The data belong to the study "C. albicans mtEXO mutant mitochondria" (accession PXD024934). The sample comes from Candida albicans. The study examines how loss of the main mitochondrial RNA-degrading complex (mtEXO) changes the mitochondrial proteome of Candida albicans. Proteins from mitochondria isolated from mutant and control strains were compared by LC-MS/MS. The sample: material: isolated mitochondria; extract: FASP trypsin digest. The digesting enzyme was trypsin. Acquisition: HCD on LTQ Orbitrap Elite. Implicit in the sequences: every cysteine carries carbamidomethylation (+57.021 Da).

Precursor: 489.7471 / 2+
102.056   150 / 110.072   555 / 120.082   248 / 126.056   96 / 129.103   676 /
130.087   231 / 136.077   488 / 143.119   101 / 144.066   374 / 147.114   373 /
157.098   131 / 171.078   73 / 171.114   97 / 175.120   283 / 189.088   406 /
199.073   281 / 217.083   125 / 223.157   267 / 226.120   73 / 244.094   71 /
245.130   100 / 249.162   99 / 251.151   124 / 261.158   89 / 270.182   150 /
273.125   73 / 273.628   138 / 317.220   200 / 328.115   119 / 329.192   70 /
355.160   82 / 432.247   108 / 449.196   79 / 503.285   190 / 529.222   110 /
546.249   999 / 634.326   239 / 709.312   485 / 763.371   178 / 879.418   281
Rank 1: VGIYPNCR
Confidence: secure, 99%
Other candidates: none close
Molecular formula: C42H67N13O12S
Precursor error: +4.5 ppm
Bond coverage: 6 of 7
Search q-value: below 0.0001
From protein: Small ribosomal subunit protein uS13m (CAALFM_CR08400CA, Q5A357)
Protein's organism: Candida albicans
Order taken from the database: N6-C7
Matched peaks:
  175.120 y1
  449.196 y3
  546.249 y4
  273.628 y4^2
  709.312 y5
  355.160 y5^2
  879.418 y7
  157.098 b2
  270.182 b3
  529.222 y4-17
  129.103 a2
  143.119 int GI-28
  171.114 int GI
  136.077 imm. Y
Apparently also in the isolation window: DTEMADGLK (2+), giving y1 147.114, b2 217.083, y3 317.220, y4 432.247, y5 503.285, y6 634.326, y7 763.371